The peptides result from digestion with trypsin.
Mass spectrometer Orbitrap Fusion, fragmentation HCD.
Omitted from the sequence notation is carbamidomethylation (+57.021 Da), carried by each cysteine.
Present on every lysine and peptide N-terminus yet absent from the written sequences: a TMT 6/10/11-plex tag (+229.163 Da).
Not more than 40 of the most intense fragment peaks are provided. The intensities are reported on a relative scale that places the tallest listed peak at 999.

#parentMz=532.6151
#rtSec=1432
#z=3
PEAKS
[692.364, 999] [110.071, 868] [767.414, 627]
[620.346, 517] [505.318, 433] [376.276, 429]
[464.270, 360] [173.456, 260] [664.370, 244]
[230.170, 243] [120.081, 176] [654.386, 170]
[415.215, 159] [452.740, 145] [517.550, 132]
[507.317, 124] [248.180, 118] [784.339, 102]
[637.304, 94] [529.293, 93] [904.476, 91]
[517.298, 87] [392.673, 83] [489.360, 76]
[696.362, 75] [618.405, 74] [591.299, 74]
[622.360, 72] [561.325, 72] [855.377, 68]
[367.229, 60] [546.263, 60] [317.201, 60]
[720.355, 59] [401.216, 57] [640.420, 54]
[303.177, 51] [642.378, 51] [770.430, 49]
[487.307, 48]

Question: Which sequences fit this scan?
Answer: SFPMHFDEK
Probability correct: 0.99

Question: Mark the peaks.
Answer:
110.07 imm(H)
120.08 imm(F)
230.17 whole tag
317.20 b1
376.28 y1
415.22 b5²⁺
452.74 y5²⁺
464.27 b2
487.31 y2-H2O
505.32 y2
546.26 b7²⁺
561.33 b3
620.35 y3
664.37 a4
692.36 b4
767.41 y4
904.48 y5

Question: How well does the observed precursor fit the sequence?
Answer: +1.0 ppm, based on a calculated m/z of 532.6146.

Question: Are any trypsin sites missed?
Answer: Zero missed sites.

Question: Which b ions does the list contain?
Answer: b1, b2, b3, b4, b5 and b7.

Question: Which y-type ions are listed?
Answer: y1, y2, y3, y4 and y5.